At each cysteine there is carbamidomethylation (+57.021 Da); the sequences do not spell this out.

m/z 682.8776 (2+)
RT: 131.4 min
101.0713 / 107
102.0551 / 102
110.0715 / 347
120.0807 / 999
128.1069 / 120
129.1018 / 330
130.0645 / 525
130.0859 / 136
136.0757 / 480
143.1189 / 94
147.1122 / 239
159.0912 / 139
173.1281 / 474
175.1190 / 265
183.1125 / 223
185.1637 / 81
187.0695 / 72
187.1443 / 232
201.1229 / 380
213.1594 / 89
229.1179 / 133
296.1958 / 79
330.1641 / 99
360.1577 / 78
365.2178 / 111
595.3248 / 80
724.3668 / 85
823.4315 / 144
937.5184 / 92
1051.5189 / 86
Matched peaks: {"y1 +K": 147.1122, "y3 +FA": 365.2178, "y5 +MV": 595.3248, "y6 +E": 724.3668, "y7 +V": 823.4315, "b2 +VT": 201.1229, "y1-18": 129.1018, "y1-17": 130.0859, "b2-18": 183.1125, "b3-18": 296.1958, "a2": 173.1281, "int. LV-28": 185.1637, "int. LV": 213.1594, "int. ID": 229.1179, "int. TID": 330.1641, "int. VEM": 360.1577, "imm(E)": 102.0551, "imm(F)": 120.0807}
Top hit: VTIDLVEMVFAK - 50%; VTLDLVEMVFAK - 50%
Leucine and isoleucine cannot be told apart here.
Observed mass: 1363.741 Da

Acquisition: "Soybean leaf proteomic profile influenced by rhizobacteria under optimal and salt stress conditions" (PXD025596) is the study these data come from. Organism of origin: Glycine max. Sample details: material: leaf; setting: growth chamber, vermiculite; time: 28 days after planting. For digestion, trypsin was used. What were the spectra measured on? Q Exactive HF.